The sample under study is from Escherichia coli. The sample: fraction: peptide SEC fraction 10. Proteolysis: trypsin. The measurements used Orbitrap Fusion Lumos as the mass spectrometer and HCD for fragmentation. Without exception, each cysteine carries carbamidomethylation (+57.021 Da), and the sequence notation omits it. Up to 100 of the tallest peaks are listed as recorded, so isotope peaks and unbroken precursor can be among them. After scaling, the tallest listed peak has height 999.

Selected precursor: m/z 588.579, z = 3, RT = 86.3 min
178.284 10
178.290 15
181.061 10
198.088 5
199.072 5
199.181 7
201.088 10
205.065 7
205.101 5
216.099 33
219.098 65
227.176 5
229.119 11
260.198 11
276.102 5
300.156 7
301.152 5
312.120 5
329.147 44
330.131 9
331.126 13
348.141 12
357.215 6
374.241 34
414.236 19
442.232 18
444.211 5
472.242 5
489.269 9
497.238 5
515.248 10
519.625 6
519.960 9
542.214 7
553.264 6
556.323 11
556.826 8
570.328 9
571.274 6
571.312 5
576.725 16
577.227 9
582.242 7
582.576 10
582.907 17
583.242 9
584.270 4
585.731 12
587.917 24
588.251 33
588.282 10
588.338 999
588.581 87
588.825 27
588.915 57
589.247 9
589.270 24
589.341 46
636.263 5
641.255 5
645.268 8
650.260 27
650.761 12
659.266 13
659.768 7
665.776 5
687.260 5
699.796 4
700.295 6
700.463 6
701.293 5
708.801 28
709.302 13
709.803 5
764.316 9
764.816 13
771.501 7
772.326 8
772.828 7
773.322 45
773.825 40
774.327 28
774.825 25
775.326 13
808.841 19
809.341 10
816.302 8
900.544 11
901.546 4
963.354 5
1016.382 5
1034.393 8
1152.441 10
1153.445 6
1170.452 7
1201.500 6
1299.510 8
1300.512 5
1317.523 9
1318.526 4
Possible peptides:
#1 SQDLASQAEESFVEAE + an aluminium ion in place of three protons (+23.958 Da) (site open) (highly likely)
Precursor neutral mass: 1762.715 Da
Fragment ions: 219.098 (y(2)); 348.141 (y(3)); 963.354 (y(8)); 1034.393 (y(9)); 216.099 (b(2)); 331.126 (b(3)); 444.211 (b(4)); 515.248 (b(5)); 1170.452 (b(11)); 1317.523 (b(12)); 201.088 (y(2)-18); 330.131 (y(3)-18); 1016.382 (y(9)-18); 198.088 (b(2)-18); 199.072 (b(2)-17); 497.238 (b(5)-18); 584.270 (b(6)-18); 1152.441 (b(11)-18); 1299.510 (b(12)-18); 582.576 (precursor-18^3); 582.907 (precursor-17^3); 588.581 (precursor^3); 300.156 (int. DLA); 583.242 (precursor-17^3 iso1); 588.915 (precursor^3 iso1); 589.247 (precursor^3 iso2); 1153.445 (b(11)-18 iso1); 1300.512 (b(12)-18 iso1); 1318.526 (b(12) iso1)